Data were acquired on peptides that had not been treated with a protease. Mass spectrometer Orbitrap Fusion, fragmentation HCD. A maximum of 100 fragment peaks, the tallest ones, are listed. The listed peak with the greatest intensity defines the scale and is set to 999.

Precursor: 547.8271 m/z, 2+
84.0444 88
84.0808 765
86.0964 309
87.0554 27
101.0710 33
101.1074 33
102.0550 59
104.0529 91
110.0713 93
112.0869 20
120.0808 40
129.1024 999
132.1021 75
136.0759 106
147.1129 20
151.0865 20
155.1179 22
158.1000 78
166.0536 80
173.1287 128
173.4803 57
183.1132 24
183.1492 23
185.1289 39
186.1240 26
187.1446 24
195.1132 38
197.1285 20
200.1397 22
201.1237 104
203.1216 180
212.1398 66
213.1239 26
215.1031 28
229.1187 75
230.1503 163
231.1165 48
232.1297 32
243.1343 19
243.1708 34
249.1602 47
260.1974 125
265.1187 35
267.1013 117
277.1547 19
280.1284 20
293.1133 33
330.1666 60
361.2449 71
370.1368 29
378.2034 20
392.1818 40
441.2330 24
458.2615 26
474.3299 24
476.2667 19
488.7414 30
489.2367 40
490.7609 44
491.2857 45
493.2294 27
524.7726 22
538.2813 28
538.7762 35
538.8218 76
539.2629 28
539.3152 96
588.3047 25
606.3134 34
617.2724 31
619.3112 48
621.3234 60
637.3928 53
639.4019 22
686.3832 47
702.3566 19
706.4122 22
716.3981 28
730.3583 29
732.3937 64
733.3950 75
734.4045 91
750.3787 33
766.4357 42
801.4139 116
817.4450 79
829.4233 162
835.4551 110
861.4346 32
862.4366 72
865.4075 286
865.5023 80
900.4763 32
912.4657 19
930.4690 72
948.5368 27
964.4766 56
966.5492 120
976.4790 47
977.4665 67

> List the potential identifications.
KTVEYITKL, high

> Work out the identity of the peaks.
84.0444 Imm-E-H2O; 84.0808 Imm-K-NH3; 86.0964 Imm-L/I; 101.1074 a1; 102.0550 Imm-E; 132.1021 y1; 136.0759 Imm-Y; 212.1398 b2-H2O; 213.1239 b2-NH3; 230.1503 b2; 243.1708 y2-NH3; 260.1974 y2; 330.1666 int. TVE; 361.2449 y3; 378.2034 int. YIT; 392.1818 int. VEY; 441.2330 b4-NH3; 458.2615 b4; 474.3299 y4; 493.2294 int. TVEY; 538.8218 prec-H2O(2+); 539.3152 prec-NH3(2+); 621.3234 b5; 637.3928 y5; 706.4122 a6; 716.3981 b6-H2O; 734.4045 b6; 766.4357 y6; 817.4450 b7-H2O; 835.4551 b7; 865.5023 y7; 948.5368 y8-H2O; 966.5492 y8
Probably mixed in: MVDDRLVTM[+15.9949] (2+), giving 166.0536 y1; 231.1165 b2; 267.1013 y2; 617.2724 b5; 730.3583 b6; 750.3787 y6; 829.4233 b7; 865.4075 y7; 930.4690 b8; 964.4766 y8